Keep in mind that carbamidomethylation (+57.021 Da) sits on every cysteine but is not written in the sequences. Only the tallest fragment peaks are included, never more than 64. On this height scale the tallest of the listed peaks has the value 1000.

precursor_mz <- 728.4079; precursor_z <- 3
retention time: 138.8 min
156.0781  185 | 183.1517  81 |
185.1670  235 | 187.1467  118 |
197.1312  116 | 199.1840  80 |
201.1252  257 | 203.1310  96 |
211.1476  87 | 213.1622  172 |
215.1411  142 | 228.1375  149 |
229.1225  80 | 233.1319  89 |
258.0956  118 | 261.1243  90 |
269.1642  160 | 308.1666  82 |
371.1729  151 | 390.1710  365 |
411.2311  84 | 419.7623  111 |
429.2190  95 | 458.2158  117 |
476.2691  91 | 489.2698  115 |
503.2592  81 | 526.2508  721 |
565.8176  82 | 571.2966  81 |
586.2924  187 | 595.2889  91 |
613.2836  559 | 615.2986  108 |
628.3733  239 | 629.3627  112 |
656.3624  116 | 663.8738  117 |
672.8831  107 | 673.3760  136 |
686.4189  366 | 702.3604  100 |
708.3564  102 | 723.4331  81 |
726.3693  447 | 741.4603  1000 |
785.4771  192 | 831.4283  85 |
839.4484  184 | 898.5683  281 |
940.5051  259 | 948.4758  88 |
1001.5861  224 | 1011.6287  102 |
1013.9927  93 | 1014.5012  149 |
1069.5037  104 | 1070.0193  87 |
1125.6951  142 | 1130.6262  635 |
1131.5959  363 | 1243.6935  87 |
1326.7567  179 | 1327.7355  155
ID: KGELSIIPYEITLLSPCLH
Certainty: firm, 99%
Alternatives: none in contention
Modified residues: only the fixed ones
Calculated monoisotopic mass: 2182.1708 Da
Precursor mass error: +14.2 ppm
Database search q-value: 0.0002
Protein: Lysine--tRNA ligase (KARS1, Q15046)
Position in protein: 193-211
Protein's organism: Homo sapiens
Neutral mass: 2182.202 Da
Termini: one end was not made by the enzyme
Stretches of unproven order: K1-I6, P16-C17
Peak annotations: 156.08 [y1], 183.15 [IP-CO internal], 187.15 [IT-CO internal], 197.13 [IT-H2O internal], 201.13 [LS internal], 211.15 [IP internal], 215.14 [IT internal], 233.13 [PY-CO internal], 258.10 [PC internal], 261.12 [PY internal], 269.16 [y2], 390.17 [PYE internal], 411.23 [b4-NH3], 419.76 [b8(2+)], 458.22 [LSPC internal], 503.26 [IPYE internal], 526.25 [y4], 565.82 [b10(2+)], 613.28 [y5], 628.37 [b6], 663.87 [b12-H2O(2+)], 672.88 [b12(2+)], 708.36 [y6-H2O], 726.37 [y6], 741.46 [b7], 839.45 [y7], 940.51 [y8], 1001.59 [b9], 1130.63 [b10], 1326.76 [b12-H2O], 1327.74 [b12-NH3]

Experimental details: The sample analysed here came from Homo sapiens. Conditions of this sample: strain: HK-2; material: cells. Digestion was done with trypsin. These are HCD spectra acquired on Q Exactive.